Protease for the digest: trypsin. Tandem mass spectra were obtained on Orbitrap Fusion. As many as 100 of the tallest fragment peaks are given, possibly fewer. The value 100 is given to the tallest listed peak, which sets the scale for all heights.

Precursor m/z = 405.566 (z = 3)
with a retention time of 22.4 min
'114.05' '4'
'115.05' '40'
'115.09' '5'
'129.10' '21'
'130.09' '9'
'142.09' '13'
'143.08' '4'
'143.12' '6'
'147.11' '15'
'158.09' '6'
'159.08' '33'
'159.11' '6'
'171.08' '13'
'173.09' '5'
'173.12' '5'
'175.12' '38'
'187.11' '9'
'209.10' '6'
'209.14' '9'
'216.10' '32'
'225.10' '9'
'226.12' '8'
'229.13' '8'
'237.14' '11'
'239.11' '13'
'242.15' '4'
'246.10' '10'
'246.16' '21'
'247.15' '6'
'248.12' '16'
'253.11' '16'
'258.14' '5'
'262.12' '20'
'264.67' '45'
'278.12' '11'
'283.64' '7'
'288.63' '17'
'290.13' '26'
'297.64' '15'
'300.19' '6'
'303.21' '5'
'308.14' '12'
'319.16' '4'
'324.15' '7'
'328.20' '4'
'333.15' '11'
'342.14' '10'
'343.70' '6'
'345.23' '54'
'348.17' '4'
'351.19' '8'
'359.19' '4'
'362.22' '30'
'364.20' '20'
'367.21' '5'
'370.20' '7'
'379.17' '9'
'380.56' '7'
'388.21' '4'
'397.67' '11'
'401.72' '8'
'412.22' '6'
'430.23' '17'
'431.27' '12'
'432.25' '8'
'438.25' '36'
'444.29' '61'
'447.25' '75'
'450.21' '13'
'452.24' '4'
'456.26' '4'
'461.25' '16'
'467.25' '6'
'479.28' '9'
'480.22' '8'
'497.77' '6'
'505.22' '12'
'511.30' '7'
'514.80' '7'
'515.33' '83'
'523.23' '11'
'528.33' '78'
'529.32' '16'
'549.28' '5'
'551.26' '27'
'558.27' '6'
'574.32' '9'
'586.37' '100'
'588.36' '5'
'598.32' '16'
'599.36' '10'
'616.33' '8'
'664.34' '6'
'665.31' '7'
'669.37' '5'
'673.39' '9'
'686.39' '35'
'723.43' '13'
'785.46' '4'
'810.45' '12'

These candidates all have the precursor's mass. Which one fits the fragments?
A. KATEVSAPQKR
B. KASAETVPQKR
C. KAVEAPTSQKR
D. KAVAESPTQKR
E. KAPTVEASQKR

A
Per candidate, the matched b and y ions number 12 for A, 5 for B, 3 for C, 3 for D and 3 for E.

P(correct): 99%
Annotated peaks: 158.09 is y1-NH3, 175.12 is y1, 264.67 is y4²⁺, 300.19 is y5²⁺, 303.21 is y2, 343.70 is y6²⁺, 412.22 is b4-H2O, 430.23 is b4, 431.27 is y3, 528.33 is y4, 598.32 is b6-H2O, 599.36 is y5, 616.33 is b6, 686.39 is y6, 785.46 is y7